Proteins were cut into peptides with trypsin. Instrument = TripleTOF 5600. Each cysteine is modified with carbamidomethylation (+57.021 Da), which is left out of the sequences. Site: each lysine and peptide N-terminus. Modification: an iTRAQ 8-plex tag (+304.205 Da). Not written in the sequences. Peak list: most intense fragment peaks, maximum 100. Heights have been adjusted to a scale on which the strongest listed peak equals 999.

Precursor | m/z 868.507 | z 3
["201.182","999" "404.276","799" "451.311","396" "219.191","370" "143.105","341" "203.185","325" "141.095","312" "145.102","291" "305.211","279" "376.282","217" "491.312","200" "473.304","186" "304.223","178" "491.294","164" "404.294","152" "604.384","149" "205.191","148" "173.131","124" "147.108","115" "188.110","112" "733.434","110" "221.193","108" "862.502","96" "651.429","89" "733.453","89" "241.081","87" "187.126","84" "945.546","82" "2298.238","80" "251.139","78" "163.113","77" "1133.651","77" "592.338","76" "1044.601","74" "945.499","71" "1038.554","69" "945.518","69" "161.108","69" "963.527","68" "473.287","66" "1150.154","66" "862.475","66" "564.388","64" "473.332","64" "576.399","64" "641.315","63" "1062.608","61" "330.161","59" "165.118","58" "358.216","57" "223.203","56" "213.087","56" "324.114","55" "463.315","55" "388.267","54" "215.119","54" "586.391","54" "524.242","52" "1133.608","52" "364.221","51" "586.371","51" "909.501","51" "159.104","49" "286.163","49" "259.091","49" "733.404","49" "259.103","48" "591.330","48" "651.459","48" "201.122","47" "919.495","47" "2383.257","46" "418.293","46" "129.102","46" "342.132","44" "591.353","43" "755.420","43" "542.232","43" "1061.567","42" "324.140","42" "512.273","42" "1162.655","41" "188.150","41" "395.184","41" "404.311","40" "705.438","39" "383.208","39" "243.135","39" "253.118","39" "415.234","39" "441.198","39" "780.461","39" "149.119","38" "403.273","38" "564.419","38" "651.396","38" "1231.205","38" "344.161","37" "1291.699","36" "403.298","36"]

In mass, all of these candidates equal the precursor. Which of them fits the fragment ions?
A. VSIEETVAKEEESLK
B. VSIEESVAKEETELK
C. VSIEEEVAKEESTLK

A, namely VSIEETVAKEEESLK. Count of matched b and y ions: 11 for A, 5 for B and 5 for C.

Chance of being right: 99%
Peak assignments: 305.211 (tag ion), 330.161 (int. SIE), 376.282 (a1), 404.276 (b1), 451.311 (y1), 463.315 (a2), 473.304 (b2-H2O), 491.312 (b2), 564.388 (y2), 576.399 (a3), 586.391 (b3-H2O), 604.384 (b3), 651.429 (y3), 705.438 (a4), 733.434 (b4), 780.461 (y4), 862.475 (b5), 862.502 (prec-H2O^3), 909.501 (y5), 945.518 (b6-H2O), 963.527 (b6), 1038.554 (y6), 1044.601 (b7-H2O), 1062.608 (b7), 1133.651 (b8)